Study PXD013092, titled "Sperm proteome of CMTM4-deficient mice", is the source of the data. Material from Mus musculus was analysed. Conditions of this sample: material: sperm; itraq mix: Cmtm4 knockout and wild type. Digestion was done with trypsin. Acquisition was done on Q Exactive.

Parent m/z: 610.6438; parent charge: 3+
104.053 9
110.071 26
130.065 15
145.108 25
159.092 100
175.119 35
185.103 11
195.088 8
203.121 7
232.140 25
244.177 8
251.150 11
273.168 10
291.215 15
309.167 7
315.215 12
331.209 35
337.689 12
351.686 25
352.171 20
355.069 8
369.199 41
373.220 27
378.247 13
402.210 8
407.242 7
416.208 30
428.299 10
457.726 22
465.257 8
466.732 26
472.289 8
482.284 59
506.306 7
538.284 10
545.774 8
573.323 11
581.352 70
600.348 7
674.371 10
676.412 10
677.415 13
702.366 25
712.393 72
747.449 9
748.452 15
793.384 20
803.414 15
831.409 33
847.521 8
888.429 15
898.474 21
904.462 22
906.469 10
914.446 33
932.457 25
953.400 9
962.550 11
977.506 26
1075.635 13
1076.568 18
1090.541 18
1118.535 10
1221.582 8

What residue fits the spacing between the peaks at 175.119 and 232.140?
The distance between the peaks is 57.021, which fits the residue mass of glycine (G), 57.021.

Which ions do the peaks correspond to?
y1 = 175.119; y2 = 232.140; y3 = 369.199; y3²⁺ = 185.103; y4 = 482.284; y5 = 581.352; y6 = 712.393; y7 = 898.474; b4 = 573.323; b5 = 702.366; b5²⁺ = 351.686; b6 = 831.409; b6²⁺ = 416.208; b7 = 932.457; b7²⁺ = 466.732; b8 = 1118.535; y3-NH3 = 352.171; y4-NH3 = 465.257; b7-H2O = 914.446; b7-H2O²⁺ = 457.726; a5 = 674.371; a6 = 803.414; a7 = 904.462; a8 = 1090.541; int. HG = 195.088; int. IH = 251.150; int. VIHG = 407.242; immonium M = 104.053; immonium H = 110.071; immonium W = 159.092; cleaved tag = 145.108

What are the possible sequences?
(+144.10)-RNSAEETWMVIHGR (firm, 99%)